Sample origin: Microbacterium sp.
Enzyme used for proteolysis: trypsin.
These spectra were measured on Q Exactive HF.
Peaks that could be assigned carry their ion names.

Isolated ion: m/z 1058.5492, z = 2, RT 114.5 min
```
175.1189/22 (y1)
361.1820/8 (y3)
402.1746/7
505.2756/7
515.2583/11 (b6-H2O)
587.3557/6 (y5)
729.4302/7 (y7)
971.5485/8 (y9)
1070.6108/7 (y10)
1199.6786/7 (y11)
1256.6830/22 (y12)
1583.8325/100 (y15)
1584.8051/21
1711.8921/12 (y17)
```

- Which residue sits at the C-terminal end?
  That is arginine (R).

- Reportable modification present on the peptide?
  None to report.

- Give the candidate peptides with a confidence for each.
  GLSFGAPTEGEVELAALIADR
Estimated probability: 0.99
Alternatives: nothing close

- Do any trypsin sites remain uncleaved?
  No site was missed.

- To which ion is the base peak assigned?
  What appears at m/z 1583.8325 is y15, namely the last 15 residues (PTEGEVELAALIADR), charge 1+.